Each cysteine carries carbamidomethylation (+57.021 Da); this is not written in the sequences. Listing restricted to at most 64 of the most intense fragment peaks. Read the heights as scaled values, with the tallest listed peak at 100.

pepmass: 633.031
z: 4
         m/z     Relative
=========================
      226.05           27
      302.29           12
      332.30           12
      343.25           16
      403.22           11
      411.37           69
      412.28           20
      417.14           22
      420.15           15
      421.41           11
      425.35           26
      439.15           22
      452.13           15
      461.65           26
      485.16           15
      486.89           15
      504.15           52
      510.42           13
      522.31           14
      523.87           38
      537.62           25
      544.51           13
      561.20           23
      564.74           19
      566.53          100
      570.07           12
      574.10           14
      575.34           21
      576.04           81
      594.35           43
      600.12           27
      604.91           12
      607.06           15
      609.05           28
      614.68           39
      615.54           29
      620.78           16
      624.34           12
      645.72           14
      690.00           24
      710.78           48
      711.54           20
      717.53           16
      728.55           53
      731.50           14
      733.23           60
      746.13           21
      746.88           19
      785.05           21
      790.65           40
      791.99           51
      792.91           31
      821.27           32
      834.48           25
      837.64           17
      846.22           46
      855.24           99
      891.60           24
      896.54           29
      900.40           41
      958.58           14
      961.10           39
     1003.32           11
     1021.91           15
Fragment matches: 609.05 -> y5, 821.27 -> y7, 728.55 -> y12^2+, 785.05 -> y13^2+, 1021.91 -> y17^2+, 600.12 -> b5, 846.22 -> b7, 537.62 -> b9^2+, 790.65 -> b13^2+, 855.24 -> b14^2+, 733.23 -> b12^2+ or b18^3+, 961.10 -> b16^2+ or b8
Putative peptide: KNDELMDDLFKDDEPDNYANK
Certainty: 99%
Modifications: none | Elemental formula: C107H161N27O42S | Explained intensity: 27% | Bond coverage: 8 of 20 | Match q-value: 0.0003 | Organism: Oryza sativa | Precursor neutral mass: 2528.095 Da

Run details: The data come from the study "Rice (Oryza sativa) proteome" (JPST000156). Sample species: Oryza sativa. Proteins were proteolysed with trypsin. Note that the instrument was LTQ Orbitrap. Low-resolution MS/MS; allow 0.5 m/z on fragment masses.